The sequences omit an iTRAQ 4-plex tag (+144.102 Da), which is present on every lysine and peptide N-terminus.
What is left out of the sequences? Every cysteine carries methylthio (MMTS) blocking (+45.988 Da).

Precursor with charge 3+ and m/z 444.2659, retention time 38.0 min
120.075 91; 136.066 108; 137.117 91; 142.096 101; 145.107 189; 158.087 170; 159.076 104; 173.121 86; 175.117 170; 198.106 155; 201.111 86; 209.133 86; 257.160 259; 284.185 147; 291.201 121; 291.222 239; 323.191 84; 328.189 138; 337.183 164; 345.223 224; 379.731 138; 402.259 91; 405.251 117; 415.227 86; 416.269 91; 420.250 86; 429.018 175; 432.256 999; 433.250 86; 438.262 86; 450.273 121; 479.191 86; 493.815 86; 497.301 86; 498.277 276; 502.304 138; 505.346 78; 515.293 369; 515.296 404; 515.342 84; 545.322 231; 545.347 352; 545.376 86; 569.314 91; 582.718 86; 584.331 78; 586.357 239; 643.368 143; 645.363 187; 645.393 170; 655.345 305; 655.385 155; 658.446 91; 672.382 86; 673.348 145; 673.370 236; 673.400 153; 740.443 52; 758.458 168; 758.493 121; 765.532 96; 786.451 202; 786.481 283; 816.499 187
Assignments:
| m/z | ion |
|---|---|
| 145.11 | cleaved tag |
| 175.12 | y1+ |
| 257.16 | y2-NH3+ |
| 328.19 | b5-H2O++ |
| 337.18 | b5++ |
| 345.22 | y3+ |
| 415.23 | y4-NH3+ |
| 432.26 | y4+ |
| 438.26 | precursor-H2O+++ |
| 450.27 | b7++ |
| 497.30 | b3-H2O+ |
| 498.28 | b3-NH3+ |
| 515.30 | b3+ |
| 545.35 | y5+ |
| 569.31 | b4-NH3+ |
| 673.37 | b5+ |
| 758.46 | a6+ |
| 786.45 | b6+ |
| 816.50 | y8+ |
Rank 1: RVDASILSAVR - firm
Theoretical neutral mass: 1329.7850 Da
Intensity explained: 43%
Cleavages seen: 6 of 10
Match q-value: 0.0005
Neutral mass: 1329.776 Da
Stretches of unproven order: R1-D3, A4-S5, A9-V10

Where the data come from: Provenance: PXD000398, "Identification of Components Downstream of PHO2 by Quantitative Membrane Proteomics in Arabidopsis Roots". Sample source (organism): Arabidopsis thaliana. Root membrane proteins were digested with trypsin, labelled with iTRAQ 4-plex and fractionated by SCX. LC-MS/MS ran on a Waters Q-TOF Premier (replicate 1) or an AB SCIEX TripleTOF 5600 (replicates 2 and 3). Recorded for this sample: material: root; fraction: SCX fraction 48. Digestion: trypsin. MS used: TripleTOF 5600.